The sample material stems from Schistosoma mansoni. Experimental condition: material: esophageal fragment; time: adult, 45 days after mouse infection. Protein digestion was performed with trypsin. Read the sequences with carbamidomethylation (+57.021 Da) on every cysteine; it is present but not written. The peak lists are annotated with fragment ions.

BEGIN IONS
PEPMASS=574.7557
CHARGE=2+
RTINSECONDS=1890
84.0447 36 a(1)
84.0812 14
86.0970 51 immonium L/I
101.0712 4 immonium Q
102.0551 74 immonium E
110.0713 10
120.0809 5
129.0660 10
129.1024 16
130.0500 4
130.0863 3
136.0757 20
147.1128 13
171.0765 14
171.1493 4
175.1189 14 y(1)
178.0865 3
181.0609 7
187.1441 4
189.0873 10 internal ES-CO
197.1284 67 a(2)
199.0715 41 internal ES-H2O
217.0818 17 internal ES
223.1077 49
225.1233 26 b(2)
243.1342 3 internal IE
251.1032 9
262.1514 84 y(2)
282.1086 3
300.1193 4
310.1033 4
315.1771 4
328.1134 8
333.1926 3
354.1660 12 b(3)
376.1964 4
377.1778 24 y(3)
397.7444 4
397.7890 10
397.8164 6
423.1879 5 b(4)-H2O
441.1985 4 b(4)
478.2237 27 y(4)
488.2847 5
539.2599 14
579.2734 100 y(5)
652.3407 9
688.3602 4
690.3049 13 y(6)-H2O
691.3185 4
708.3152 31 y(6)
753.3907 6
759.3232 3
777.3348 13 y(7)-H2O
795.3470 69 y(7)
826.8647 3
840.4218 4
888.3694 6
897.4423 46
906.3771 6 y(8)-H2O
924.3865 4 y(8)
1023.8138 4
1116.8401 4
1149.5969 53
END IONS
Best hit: (-17.03)-QIESETTDSR
Match confidence: firm, 99%
PTMs: cyclisation to pyroglutamate on the N-terminus
Calculated mass: 1147.4993 Da
Bond coverage: 8 of 9
Neutral mass: 1147.497 Da
Order not shown by the fragments: Q1-I2
Probable co-eluting peptide: SYGSTLYSNR, charge 2, m/z 574.27; its peaks: 251.10: b(2) | 376.20: y(3) | 539.26: y(4) | 652.34: y(5) | 753.39: y(6) | 840.42: y(7) | 897.44: y(8)